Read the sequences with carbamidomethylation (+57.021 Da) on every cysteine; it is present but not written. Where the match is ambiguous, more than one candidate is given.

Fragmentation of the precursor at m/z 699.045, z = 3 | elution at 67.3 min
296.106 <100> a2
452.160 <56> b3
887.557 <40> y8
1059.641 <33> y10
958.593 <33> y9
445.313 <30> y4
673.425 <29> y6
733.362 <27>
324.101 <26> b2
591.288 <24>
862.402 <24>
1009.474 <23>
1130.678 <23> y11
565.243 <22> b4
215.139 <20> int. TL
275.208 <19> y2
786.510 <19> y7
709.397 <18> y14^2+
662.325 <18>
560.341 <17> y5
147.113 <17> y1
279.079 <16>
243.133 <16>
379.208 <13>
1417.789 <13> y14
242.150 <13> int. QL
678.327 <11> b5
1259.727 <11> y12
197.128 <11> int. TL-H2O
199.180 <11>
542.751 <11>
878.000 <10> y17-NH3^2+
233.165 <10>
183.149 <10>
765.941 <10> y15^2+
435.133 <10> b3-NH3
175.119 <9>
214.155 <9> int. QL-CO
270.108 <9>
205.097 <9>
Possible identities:
#1 CYQLLGTEATATLLDGIKK [firm]
Formula: C92H155N23O30S
Theoretical neutral mass: 2094.1031 Da
Explained intensity: 72%
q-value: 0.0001
Residues the ladder does not order: C1-Y2, G6-T7, G16-I17
Further peaks fit a co-eluting peptide: ELFFEAAPDFGR (2+, m/z 699.84): y1 at 175.119 | b2 at 243.133 | y3 at 379.208 | y5 at 591.288 | y6 at 662.325 | y7 at 733.362 | y8 at 862.402 | y9 at 1009.474

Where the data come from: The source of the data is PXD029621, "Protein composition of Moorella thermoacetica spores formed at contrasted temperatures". The sample was taken from Moorella thermoacetica ATCC 39073. Sample conditions: strain: ATCC 39073; material: spores; treatment: sporulation at 55 °C; medium: meat liver agar; extract: total spore protein extract. Proteolytic enzyme: trypsin. MS/MS on Exactive Plus, fragmentation by HCD.